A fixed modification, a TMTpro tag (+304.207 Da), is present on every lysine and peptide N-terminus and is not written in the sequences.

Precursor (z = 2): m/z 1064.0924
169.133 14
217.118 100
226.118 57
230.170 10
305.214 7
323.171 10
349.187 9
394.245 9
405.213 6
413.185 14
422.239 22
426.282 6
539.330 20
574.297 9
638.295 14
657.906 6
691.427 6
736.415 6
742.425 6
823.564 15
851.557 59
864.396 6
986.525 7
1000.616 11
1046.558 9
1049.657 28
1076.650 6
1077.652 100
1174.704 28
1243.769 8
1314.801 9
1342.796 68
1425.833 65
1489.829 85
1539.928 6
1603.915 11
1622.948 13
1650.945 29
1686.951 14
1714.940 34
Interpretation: GGKPEPPAM(ox)PQPVPT
Confidence: 0.98
Other possibilities: none found
PTMs: oxidation on M9
Monoisotopic mass: 2126.1691 Da
Matched intensity: 82%
Bonds covered: 7 of 14
Protein match: Small ribosomal subunit protein uS3 (Rps3, P62908)
Protein's organism: Mus musculus
Matched peaks:
169.133 14 unknown
217.118 100 y2
226.118 57 internal-PQ
230.170 10 unknown
305.214 7 whole tag
323.171 10 internal-PQP
349.187 9 unknown
394.245 9 unknown
405.213 6 unknown
413.185 14 internal-PPAM(ox)
422.239 22 internal-PQPV
426.282 6 unknown
539.330 20 unknown
574.297 9 unknown
638.295 14 internal-PPAM(ox)PQ
657.906 6 unknown
691.427 6 unknown
736.415 6 b9-H2O 2+
742.425 6 unknown
823.564 15 a3
851.557 59 b3
864.396 6 unknown
986.525 7 y10-CH4SO
1000.616 11 unknown
1046.558 9 unknown
1049.657 28 a5
1076.650 6 unknown
1077.652 100 b5
1174.704 28 b6
1243.769 8 unknown
1314.801 9 a8
1342.796 68 b8
1425.833 65 b9-CH4SO
1489.829 85 b9
1539.928 6 unknown
1603.915 11 unknown
1622.948 13 unknown
1650.945 29 b11-CH4SO
1686.951 14 a11
1714.940 34 b11

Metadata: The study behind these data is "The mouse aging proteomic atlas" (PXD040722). The sample comes from Mus musculus. enzyme=trypsin. Instrument | Orbitrap Fusion Lumos.